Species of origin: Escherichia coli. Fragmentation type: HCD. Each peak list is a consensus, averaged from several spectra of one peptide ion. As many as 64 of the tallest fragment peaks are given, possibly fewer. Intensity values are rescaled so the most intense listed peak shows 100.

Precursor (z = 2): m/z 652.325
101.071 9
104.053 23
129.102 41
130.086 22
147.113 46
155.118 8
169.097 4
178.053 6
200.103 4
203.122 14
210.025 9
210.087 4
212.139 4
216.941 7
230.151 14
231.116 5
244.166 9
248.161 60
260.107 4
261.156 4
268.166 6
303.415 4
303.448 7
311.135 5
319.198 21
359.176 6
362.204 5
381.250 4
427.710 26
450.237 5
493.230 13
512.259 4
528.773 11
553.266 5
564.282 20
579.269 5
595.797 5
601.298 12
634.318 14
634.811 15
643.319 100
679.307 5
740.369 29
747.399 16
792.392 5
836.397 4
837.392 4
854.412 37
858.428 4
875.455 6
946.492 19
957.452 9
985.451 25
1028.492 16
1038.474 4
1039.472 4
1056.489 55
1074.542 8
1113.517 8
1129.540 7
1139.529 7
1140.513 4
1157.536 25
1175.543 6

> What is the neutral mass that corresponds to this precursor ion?
In daltons, 1302.635, from (m/z − 1.00728) × 2.

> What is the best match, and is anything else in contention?
ANQR(+42.01)LDNMATK (confident, 99%)

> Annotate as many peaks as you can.
101.071 imm(Q); 104.053 imm(M); 129.102 y(1)-H2O; 130.086 y(1)-NH3; 147.113 y(1); 230.151 y(2)-H2O; 248.161 y(2); 319.198 y(3); 427.710 b(7)^2; 450.237 y(4); 493.230 b(8)^2; 512.259 b(4); 564.282 y(5); 579.269 b(10)^2; 643.319 p-H2O^2; 679.307 y(6); 740.369 b(6); 792.392 y(7); 836.397 b(7)-H2O; 837.392 b(7)-NH3; 854.412 b(7); 957.452 a(8); 985.451 b(8); 1028.492 a(9); 1038.474 b(9)-H2O; 1039.472 b(9)-NH3; 1056.489 b(9); 1129.540 a(10); 1139.529 b(10)-H2O; 1140.513 b(10)-NH3; 1157.536 b(10)

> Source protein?
Major outer membrane lipoprotein Lpp (lpp, P69776), residues 65 to 75.